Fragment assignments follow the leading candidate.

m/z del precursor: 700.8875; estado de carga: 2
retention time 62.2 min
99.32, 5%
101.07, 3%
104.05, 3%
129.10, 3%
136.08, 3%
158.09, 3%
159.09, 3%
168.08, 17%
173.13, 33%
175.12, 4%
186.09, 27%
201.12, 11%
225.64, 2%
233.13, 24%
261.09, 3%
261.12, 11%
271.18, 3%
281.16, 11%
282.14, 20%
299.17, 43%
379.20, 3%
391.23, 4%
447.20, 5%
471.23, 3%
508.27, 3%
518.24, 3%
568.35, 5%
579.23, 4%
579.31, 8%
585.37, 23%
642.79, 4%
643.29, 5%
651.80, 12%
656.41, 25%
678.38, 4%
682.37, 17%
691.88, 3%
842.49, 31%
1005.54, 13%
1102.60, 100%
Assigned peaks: 175.12 -> y1 +R, 585.37 -> y5, 656.41 -> y6 +A, 842.49 -> y7 +W, 1005.54 -> y8 +Y, 1102.60 -> y9 +P, 186.09 -> b2 +QG, 299.17 -> b3 +L, 568.35 -> y5-NH3, 168.08 -> b2-H2O, 281.16 -> b3-H2O, 282.14 -> b3-NH3, 379.20 -> b4-NH3, 101.07 -> a1, 158.09 -> a2, 271.18 -> a3, 691.88 -> parent-H2O++, 173.13 -> internal SL-CO, 201.12 -> internal SL, 233.13 -> internal PY-CO, 261.12 -> internal PY, 447.20 -> internal PYW, 518.24 -> internal PYWA, 136.08 -> imm(Y), 159.09 -> imm(W)
Possible peptides:
* QGLPYWAPSLLR | 99%
Mods: none
Calculated mass: 1399.7612 Da
Matched intensity: 84%
Bond coverage: 7 of 11
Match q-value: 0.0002
Taxon: Saccharomyces cerevisiae
Order taken from the database: Q1-G2, P8-L11

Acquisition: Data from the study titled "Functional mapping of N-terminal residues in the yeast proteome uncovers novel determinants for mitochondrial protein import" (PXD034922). Sample origin: Saccharomyces cerevisiae. The sample: strain: BY4741; material: cells; genotype: ARD1-protein A tagged; treatment: bait Ard1p (NatA); extract: IgG affinity purification of translating ribosomes (sel-TRAP). Cleaved with trypsin. The instrument was Q Exactive, and the fragmentation method was HCD.